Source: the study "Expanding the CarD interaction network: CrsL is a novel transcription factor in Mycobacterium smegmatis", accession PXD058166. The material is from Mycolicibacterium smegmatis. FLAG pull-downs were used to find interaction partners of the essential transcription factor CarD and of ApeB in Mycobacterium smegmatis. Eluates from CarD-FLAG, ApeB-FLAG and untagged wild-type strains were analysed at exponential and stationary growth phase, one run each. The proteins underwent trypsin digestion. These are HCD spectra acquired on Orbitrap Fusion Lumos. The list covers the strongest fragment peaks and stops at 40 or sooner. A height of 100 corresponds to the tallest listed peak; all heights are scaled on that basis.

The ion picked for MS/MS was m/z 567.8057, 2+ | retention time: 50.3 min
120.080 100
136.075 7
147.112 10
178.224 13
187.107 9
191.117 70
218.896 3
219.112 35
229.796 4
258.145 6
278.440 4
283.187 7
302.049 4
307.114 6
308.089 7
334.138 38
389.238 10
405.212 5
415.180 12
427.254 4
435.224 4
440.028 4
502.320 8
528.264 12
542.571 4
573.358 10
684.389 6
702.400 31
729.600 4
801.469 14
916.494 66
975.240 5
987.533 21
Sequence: FADVEALLEK
Match confidence: secure
Chemical formula: C52H83N11O17
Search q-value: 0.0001
Protein match: UPF0409 lipoprotein (MSMEI_5270, I7FS93)
Organism: Mycolicibacterium smegmatis
Stretches of unproven order: L8-E9
Peak labels:
y1 147.112
y3 389.238
y4 502.320
y5 573.358
y6 702.400
y7 801.469
y8 916.494
y9 987.533
b2 219.112
b3 334.138
y2-H2O 258.145
y6-H2O 684.389
a2 191.117
internal ADVE 415.180
internal EALL 427.254
immonium F 120.080